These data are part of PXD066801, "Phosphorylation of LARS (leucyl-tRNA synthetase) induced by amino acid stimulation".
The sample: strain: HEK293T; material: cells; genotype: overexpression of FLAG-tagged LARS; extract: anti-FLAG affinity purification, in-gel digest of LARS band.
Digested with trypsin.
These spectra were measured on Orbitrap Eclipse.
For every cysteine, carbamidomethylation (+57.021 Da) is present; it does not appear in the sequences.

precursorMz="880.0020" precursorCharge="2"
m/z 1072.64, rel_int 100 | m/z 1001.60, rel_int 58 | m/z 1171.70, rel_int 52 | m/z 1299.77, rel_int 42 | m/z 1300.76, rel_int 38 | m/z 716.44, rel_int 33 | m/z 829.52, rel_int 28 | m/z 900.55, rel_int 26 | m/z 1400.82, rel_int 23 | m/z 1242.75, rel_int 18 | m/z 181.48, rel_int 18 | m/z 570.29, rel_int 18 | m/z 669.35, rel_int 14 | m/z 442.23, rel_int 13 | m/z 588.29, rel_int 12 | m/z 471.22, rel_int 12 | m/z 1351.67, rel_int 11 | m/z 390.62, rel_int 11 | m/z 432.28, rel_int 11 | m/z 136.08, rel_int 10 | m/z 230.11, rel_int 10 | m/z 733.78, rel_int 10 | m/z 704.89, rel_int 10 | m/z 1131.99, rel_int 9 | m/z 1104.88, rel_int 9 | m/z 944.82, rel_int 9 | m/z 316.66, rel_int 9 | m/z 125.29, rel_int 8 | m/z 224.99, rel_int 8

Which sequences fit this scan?
VSATTGAVATALGLNALTK (0.99)

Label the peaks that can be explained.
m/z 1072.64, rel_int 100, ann y11 | m/z 1001.60, rel_int 58, ann y10 | m/z 1171.70, rel_int 52, ann y12 | m/z 1299.77, rel_int 42, ann y14 | m/z 1300.76, rel_int 38, ann ? | m/z 716.44, rel_int 33, ann y7 | m/z 829.52, rel_int 28, ann y8 | m/z 900.55, rel_int 26, ann y9 | m/z 1400.82, rel_int 23, ann y15 | m/z 1242.75, rel_int 18, ann y13 | m/z 181.48, rel_int 18, ann ? | m/z 570.29, rel_int 18, ann b7-H2O | m/z 669.35, rel_int 14, ann b8-H2O | m/z 442.23, rel_int 13, ann b5-H2O | m/z 588.29, rel_int 12, ann b7 | m/z 471.22, rel_int 12, ann ? | m/z 1351.67, rel_int 11, ann ? | m/z 390.62, rel_int 11, ann ? | m/z 432.28, rel_int 11, ann y4 | m/z 136.08, rel_int 10, ann ? | m/z 230.11, rel_int 10, ann int TGA | m/z 733.78, rel_int 10, ann ? | m/z 704.89, rel_int 10, ann ? | m/z 1131.99, rel_int 9, ann ? | m/z 1104.88, rel_int 9, ann ? | m/z 944.82, rel_int 9, ann ? | m/z 316.66, rel_int 9, ann ? | m/z 125.29, rel_int 8, ann ? | m/z 224.99, rel_int 8, ann ?

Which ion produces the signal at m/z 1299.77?
The identity of the m/z 1299.77 peak is y14: the last 14 residues (GAVATALGLNALTK), charge 1+.

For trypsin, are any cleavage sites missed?
Count: 0.

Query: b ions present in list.
b7.